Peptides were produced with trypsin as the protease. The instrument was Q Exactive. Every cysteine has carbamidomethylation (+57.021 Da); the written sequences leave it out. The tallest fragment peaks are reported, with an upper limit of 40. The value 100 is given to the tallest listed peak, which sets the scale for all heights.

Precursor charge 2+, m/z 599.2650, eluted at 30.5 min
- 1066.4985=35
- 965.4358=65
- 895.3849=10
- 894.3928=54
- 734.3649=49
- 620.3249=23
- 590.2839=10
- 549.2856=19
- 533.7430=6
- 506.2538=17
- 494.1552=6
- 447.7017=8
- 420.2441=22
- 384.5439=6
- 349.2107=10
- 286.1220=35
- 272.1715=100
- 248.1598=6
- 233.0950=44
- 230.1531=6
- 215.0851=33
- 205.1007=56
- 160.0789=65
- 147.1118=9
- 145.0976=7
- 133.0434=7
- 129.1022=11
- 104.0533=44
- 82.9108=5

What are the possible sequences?
* MTACNAEATTK (confident)

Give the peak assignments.
147.11 y1, 248.16 y2, 349.21 y3, 420.24 y4, 549.29 y5, 620.32 y6, 734.36 y7, 894.39 y8, 447.70 y8^2, 965.44 y9, 533.74 y10^2, 233.10 b2, 129.10 y1-H2O, 215.09 b2-H2O, 286.12 b3-H2O, 205.10 a2, 104.05 immonium M, 133.04 immonium C(cam)

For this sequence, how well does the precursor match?
The theoretical m/z is 599.2656, which gives an error of -0.9 ppm.

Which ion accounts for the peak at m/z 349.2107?
Ion y3 is the peak at m/z 349.2107: the last 3 residues (TTK), charge 1+.

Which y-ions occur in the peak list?
y1, y2, y3, y4, y5, y6, y7, y8, y9 and y10.

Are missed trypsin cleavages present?
It has none.